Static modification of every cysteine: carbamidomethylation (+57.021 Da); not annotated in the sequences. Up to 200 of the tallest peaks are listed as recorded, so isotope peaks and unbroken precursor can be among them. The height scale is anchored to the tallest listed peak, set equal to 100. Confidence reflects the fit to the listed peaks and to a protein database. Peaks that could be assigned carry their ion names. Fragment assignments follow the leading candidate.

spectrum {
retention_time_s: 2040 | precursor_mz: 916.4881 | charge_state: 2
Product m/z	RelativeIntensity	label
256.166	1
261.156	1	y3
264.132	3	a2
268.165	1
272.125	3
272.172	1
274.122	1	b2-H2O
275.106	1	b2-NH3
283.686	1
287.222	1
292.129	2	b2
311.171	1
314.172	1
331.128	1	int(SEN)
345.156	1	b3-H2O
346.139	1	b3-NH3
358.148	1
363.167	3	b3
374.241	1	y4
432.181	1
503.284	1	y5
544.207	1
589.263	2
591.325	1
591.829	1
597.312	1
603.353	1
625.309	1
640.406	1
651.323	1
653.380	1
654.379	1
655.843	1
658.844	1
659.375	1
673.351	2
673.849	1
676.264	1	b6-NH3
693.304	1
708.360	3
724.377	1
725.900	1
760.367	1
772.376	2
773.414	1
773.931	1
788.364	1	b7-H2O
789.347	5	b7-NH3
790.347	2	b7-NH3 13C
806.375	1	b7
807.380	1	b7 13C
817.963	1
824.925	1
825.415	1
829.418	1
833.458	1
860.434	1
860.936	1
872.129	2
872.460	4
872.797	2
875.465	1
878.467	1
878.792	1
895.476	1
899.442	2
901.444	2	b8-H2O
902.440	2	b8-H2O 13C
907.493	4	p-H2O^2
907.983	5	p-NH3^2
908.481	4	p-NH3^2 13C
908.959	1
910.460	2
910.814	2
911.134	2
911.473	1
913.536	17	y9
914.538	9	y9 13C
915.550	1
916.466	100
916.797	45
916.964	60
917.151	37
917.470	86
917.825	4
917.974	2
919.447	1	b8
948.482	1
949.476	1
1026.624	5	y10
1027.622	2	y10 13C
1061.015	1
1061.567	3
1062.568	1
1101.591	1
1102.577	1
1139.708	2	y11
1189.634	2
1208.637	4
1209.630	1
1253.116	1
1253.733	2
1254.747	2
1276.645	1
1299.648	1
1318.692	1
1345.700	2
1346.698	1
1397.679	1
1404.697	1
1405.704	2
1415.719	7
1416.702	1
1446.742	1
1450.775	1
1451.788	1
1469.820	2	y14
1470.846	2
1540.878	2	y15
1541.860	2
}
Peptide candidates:
#1 QYASENLIPVTLELGGK	90%
Molecular formula: C82H134N20O27 | Mass error: -6.0 ppm | Matched intensity: 15% | Bonds covered: 8 of 16 | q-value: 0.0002 | Organism: Myxococcus xanthus | Peptide ends: one end was not made by the enzyme | Order taken from the database: Q1-Y2, S4-N6, P9-L12, G15-K17

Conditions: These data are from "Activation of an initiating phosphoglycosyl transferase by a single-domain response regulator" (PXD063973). Sample origin: Myxococcus xanthus DK 1622. Recorded for this sample: strain: DK1622 background; material: cells. Digestion of the proteins employed trypsin. Spectra were acquired by HCD fragmentation; the instrument was Orbitrap Exploris 480.